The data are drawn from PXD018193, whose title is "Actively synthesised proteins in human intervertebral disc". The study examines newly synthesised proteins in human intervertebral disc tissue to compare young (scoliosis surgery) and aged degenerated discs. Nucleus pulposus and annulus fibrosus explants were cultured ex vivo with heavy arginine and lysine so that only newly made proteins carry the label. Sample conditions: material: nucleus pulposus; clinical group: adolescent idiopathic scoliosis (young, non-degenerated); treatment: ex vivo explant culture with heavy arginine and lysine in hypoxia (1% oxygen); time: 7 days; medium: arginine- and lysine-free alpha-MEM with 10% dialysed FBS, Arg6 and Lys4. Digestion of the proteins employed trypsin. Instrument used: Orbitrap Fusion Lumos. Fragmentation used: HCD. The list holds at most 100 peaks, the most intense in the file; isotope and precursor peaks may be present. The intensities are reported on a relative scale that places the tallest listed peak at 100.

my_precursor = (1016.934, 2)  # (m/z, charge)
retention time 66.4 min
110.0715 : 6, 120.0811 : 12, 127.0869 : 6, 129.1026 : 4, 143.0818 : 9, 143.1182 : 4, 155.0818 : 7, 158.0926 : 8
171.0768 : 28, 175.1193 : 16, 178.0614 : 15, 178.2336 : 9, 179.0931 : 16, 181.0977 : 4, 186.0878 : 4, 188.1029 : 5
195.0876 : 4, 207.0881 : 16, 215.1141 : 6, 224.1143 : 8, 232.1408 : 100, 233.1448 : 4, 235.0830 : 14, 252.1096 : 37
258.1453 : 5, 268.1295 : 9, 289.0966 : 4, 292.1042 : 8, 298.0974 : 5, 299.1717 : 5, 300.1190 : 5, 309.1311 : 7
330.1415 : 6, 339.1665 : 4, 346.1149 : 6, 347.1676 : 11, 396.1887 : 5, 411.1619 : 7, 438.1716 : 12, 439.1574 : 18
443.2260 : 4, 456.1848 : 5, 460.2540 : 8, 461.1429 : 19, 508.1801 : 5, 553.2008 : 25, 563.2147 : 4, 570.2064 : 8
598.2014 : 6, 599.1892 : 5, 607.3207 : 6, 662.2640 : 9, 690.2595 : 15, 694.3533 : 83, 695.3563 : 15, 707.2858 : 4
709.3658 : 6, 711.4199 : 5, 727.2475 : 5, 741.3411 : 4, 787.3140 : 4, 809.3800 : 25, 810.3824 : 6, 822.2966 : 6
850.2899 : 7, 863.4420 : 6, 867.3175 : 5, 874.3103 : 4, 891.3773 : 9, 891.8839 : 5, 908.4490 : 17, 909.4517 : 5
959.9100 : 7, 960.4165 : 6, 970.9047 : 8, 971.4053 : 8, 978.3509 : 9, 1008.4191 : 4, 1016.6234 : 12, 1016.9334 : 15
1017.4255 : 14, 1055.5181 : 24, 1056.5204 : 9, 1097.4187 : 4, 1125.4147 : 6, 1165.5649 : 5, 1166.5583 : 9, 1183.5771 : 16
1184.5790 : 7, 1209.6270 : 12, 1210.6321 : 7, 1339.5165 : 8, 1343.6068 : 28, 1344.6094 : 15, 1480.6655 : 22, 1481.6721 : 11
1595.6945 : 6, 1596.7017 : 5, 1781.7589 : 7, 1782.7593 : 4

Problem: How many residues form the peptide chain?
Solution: Number of residues: 17.

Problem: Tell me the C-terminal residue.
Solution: R, that is, arginine.

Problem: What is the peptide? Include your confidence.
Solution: [Carbamidomethyl]-GHGEDHC[Carbamidomethyl]QFVDSFLDGR (0.85)

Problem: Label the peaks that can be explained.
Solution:
imm(H): 110.0715
imm(F): 120.0811
y1-NH3: 158.0926
y1: 175.1193
internal HG: 195.0876
y2-NH3: 215.1141
a2: 224.1143
y2: 232.1408
y2 isotope: 233.1448
b2: 252.1096
internal C[Carbamidomethyl]Q: 289.0966
internal HC[Carbamidomethyl]: 298.0974
b3: 309.1311
y3-NH3: 330.1415
y3: 347.1676
b4: 438.1716
internal HGED: 439.1574
y4-NH3: 443.2260
y4: 460.2540
b5: 553.2008
b9^2: 563.2147
y5: 607.3207
a6: 662.2640
b6: 690.2595
y6: 694.3533
y6 isotope: 695.3563
b13^2: 787.3140
y7: 809.3800
y7 isotope: 810.3824
a7: 822.2966
b7: 850.2899
y15^2: 891.3773
y15^2 isotope: 891.8839
y8: 908.4490
y8 isotope: 909.4517
y16^2: 959.9100
y16^2 isotope: 960.4165
b8: 978.3509
prec-NH3^2: 1008.4191
prec^2: 1016.9334
y9: 1055.5181
y9 isotope: 1056.5204
a9: 1097.4187
b9: 1125.4147
y10-H2O: 1165.5649
y10-NH3: 1166.5583
y10: 1183.5771
y10 isotope: 1184.5790
b11: 1339.5165
y11: 1343.6068
y11 isotope: 1344.6094
y12: 1480.6655
y12 isotope: 1481.6721
y13: 1595.6945
y13 isotope: 1596.7017
y15: 1781.7589
y15 isotope: 1782.7593

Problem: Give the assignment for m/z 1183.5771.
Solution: You are looking at y10 at m/z 1183.5771, which corresponds to the last 10 residues (QFVDSFLDGR), charge 1+.